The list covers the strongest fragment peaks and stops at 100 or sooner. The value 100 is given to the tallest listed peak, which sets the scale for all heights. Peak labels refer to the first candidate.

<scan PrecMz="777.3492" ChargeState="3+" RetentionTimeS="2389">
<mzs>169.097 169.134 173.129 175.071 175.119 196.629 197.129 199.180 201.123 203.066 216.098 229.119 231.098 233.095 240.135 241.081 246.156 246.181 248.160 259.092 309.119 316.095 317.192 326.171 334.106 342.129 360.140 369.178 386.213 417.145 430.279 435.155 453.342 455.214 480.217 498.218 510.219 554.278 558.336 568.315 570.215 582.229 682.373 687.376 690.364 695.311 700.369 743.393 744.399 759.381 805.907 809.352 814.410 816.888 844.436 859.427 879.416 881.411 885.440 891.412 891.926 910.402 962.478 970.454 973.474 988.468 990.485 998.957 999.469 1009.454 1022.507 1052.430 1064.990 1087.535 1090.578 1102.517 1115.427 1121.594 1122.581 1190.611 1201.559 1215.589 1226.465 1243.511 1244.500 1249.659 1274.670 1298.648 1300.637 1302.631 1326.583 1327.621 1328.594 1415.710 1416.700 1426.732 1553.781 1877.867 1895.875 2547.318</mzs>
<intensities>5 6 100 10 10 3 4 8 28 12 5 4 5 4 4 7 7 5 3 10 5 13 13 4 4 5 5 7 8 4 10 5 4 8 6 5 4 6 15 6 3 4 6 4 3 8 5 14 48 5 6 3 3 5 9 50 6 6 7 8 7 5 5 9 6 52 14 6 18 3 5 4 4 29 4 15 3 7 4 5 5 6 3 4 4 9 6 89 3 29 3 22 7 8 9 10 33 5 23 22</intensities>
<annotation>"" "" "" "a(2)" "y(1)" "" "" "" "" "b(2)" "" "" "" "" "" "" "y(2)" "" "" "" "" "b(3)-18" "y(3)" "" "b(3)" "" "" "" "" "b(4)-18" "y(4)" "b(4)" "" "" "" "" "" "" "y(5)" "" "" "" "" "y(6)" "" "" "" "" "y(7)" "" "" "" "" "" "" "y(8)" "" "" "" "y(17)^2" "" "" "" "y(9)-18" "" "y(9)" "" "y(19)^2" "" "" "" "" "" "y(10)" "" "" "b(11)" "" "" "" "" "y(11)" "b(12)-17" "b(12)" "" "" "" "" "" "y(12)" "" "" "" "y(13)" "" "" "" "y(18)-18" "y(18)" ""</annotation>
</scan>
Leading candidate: DSMTNGDGHLSQVEDGEQLAAR (0.99)
Formula: C92H148N30O39S; Intensity explained: 36%; From protein: Uncharacterized protein (SMACR_04784, A0A8S9A434); Position in protein: 205-226

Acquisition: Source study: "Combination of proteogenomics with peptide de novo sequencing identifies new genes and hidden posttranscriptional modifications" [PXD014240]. This one is from Sordaria macrospora. The peptides result from digestion with trypsin.